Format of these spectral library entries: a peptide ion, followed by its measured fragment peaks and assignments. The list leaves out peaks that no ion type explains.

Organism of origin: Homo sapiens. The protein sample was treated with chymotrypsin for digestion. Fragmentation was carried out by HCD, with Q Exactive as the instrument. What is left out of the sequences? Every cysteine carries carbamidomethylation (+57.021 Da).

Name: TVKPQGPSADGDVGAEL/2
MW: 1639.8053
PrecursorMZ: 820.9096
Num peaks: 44
129.0659 29 GA internal
132.1018 10 y(1)
173.0922 8 AE-CO internal
173.1283 34 a(2)
201.0867 29 AE internal
201.1231 18 b(2)
226.1186 8 PQ internal
228.1342 6 VGA internal
228.1698 6 VK internal
243.1336 100 y(2)-H2O
258.1081 32 GAE internal
261.1444 26 y(2)
329.2180 5 b(3)
332.1821 6 y(3)
354.2132 5 KPQ internal
357.1765 8 VGAE internal
371.1936 9 y(4)-H2O
389.2027 9 y(4)
411.2347 5 KPQG internal
488.2725 8 y(5)
543.2041 5 PSADGD internal
554.3344 9 b(5)
568.2681 5 b(12)-H2O^2+
577.2784 10 b(12)^2+
611.3517 8 b(6)
646.3135 9 b(14)-H2O^2+
655.3163 8 b(14)^2+
681.8369 7 b(15)-H2O^2+
690.8366 7 b(15)^2+
746.3560 5 b(16)-H2O^2+
755.3572 5 b(16)^2+
866.4768 6 b(9)
981.4987 13 b(10)
1087.4899 8 y(12)
1135.5266 9 b(12)-H2O
1153.5452 43 b(12)
1234.6024 8 b(13)-H2O
1235.5908 5 b(13)-NH3
1252.6151 29 b(13)
1309.6282 17 b(14)
1312.6019 21 y(14)
1362.6671 5 b(15)-H2O
1380.6763 22 b(15)
1440.6921 9 y(15)
Probability: 0.99

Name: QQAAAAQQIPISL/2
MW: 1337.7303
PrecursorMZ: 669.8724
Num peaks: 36
132.1019 7 y(1)
183.1491 100 IP-CO internal
200.1028 6 QA internal
201.1234 13 y(2)-H2O
211.1439 95 IP internal
219.1338 38 y(2)
240.0976 9 b(2)-NH3
257.1242 14 b(2)
271.1402 8 QAA internal
280.1658 9 PIS-H2O internal
298.1760 40 PIS internal
311.1345 16 b(3)-NH3
328.1611 15 b(3)
332.2180 6 y(3)
370.2089 6 QQI internal
381.1865 5 b(4)-H2O
382.1712 22 b(4)-NH3
399.1984 26 b(4)
411.2598 10 y(4)-H2O
429.2705 99 y(4)
441.2472 6 AQQI internal
452.2217 6 b(5)-H2O
453.2083 24 b(5)-NH3
470.2350 16 b(5)
523.2592 5 b(6)-H2O
524.2446 17 b(6)-NH3
541.2728 21 b(6)
542.3557 5 y(5)
651.3172 7 b(7)-H2O
652.3062 8 b(7)-NH3
779.3797 14 b(8)-H2O
780.3640 18 b(8)-NH3
797.3895 31 b(8)
892.4636 12 b(9)-H2O
893.4525 15 b(9)-NH3
910.4718 23 b(9)
Probability: 0.99

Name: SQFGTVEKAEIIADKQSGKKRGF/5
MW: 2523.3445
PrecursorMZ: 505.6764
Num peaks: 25
120.0810 91 Imm-F
166.0863 30 y(1)
173.1286 13 TV-CO internal
199.0716 11 b(2)-NH3
201.1235 11 TV internal
205.0971 18 y(2)-H2O
216.0979 55 b(2)
407.8945 11 y(11)^3+
445.5894 15 y(12)^3+
518.3065 28 y(9)^2+
575.8203 28 y(10)^2+
592.6773 14 y(16)^3+
611.3388 100 y(11)^2+
635.6932 12 y(17)^3+
636.0237 17 y(17)^3+ iso1
667.8804 56 y(12)^2+
702.3968 21 y(19)^3+
721.4025 40 y(20)^3+
724.4233 19 y(13)^2+
779.4565 14 y(7)
788.9459 12 y(14)^2+
824.4650 20 y(15)^2+
888.5049 7 y(16)^2+
907.5125 10 y(8)
953.0267 8 y(17)^2+
Probability: 0.99

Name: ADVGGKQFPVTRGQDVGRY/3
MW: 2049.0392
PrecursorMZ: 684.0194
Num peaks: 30
136.0757 6 Imm-Y
182.0810 12 y(1)
187.0712 14 b(2)
243.1452 10 GGK internal
494.2719 41 y(4)
588.9756 21 y(16)^3+
589.3100 34 y(16)^3+ iso1
621.9982 56 y(17)^3+
622.3327 100 y(17)^3+ iso1
624.3276 45 y(11)^2+
660.3422 13 y(18)^3+
660.6740 20 y(18)^3+ iso1
678.0152 6 precursor-H2O^3+
678.3485 13 precursor-NH3^3+
697.8615 35 y(12)^2+
753.3802 11 y(13)-NH3^2+
761.8907 48 y(13)^2+
762.3920 55 y(13)^2+ iso1
778.8922 12 b(15)^2+
779.3950 13 b(15)^2+ iso1
794.3770 7 y(7)
825.9387 8 y(14)^2+
826.4405 11 y(14)^2+ iso1
854.4500 17 y(15)^2+
854.9498 21 y(15)^2+ iso1
874.4457 5 y(16)-NH3^2+
882.9598 51 y(16)^2+
883.4609 68 y(16)^2+ iso1
932.4932 8 y(17)^2+
932.9966 11 y(17)^2+ iso1
Probability: 0.99

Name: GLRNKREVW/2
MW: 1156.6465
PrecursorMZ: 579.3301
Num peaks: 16
143.1178 9 a(2)
159.0914 5 Imm-W
171.1124 4 b(2)
205.0977 13 y(1)
327.2132 9 b(3)
363.2299 12 b(6)^2+
419.2391 11 b(7)-NH3^2+
427.7512 25 b(7)^2+
468.7722 24 b(8)-NH3^2+
477.2860 23 b(8)^2+
570.8188 100 precursor-NH3^2+
589.3078 4 y(4)
717.4052 7 y(5)
831.4438 15 y(6)
837.4659 7 b(7)-NH3
936.5432 7 b(8)-NH3
Probability: 0.99